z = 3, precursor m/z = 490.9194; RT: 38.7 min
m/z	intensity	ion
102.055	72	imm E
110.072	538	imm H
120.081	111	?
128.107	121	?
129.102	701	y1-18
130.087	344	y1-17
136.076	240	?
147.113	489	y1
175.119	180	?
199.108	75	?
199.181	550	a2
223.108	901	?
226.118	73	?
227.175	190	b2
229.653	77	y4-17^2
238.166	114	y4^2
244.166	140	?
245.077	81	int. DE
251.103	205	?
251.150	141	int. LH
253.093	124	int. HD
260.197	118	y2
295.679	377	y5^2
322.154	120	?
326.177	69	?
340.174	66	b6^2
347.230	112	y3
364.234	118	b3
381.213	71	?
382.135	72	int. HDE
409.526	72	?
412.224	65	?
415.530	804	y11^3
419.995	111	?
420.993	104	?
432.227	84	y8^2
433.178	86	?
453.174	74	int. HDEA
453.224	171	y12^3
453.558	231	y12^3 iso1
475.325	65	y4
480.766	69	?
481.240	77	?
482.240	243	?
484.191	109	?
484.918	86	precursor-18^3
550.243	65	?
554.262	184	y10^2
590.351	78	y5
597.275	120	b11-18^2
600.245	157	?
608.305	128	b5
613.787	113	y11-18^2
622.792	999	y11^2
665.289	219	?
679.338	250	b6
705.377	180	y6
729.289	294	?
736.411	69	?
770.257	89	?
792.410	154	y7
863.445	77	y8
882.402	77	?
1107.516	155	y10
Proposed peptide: LLHDEASDDKSIK
Match confidence: confident
Alternative assignments: none
Elemental formula: C62H103N17O24; Calculated monoisotopic mass: 1469.7362 Da; Error: +0.1 ppm; Explained intensity: 66%; Bonds covered: 11 of 12; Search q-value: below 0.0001; Protein: RE24907p (Saf-B, Q8IGV1); Taxon: Drosophila melanogaster; Precursor neutral mass: 1469.736 Da

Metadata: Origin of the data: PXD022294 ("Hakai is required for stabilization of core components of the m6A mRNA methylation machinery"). This one is from Drosophila melanogaster. Experimental condition: strain: S2R+; material: cells; genotype: control knockdown (lacZ dsRNA). Cleaved with trypsin. Acquisition: HCD on Q Exactive Plus.